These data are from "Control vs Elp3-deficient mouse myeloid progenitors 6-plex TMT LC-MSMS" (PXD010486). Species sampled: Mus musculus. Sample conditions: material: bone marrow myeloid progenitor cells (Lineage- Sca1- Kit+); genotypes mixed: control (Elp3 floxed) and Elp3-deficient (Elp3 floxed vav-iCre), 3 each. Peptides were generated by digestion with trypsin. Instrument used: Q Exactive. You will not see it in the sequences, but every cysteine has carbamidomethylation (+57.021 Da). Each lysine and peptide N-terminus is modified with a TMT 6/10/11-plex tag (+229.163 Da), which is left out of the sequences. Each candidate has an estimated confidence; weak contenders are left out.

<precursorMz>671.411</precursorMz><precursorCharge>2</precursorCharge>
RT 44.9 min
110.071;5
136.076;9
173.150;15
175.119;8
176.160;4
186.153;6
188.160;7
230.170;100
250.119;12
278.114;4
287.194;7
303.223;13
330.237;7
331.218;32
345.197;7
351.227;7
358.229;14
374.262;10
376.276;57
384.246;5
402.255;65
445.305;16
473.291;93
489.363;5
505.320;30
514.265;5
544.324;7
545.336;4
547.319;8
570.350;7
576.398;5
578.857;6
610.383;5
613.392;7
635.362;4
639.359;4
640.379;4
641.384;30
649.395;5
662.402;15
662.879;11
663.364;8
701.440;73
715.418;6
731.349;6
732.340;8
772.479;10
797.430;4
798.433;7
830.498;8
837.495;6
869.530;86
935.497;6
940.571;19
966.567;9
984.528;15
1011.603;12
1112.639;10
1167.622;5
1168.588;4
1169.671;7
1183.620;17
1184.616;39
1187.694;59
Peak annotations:
| m/z | ion |
|---|---|
| 376.276 | y(1) |
| 505.320 | y(2) |
| 701.440 | y(4) |
| 351.227 | y(4)^2+ |
| 772.479 | y(5) |
| 869.530 | y(6) |
| 940.571 | y(7) |
| 1011.603 | y(8) |
| 331.218 | b(1) |
| 402.255 | b(2) |
| 473.291 | b(3) |
| 570.350 | b(4) |
| 641.384 | b(5) |
| 837.495 | b(7) |
| 384.246 | b(2)-H2O |
| 303.223 | a(1) |
| 374.262 | a(2) |
| 613.392 | a(5) |
| 662.402 | p-H2O^2+ |
| 230.170 | whole tag |
Peptide candidates:
1. TAAPAPVEK 99%
Modifications: only the fixed ones; Chemical formula: C55[13C]8H106N12[15N]2O17; Matched intensity: 62%; Cleavages seen: 7 of 8; Observed mass: 1340.807 Da; Termini: one end was not made by the enzyme; Order taken from the database: P6-V7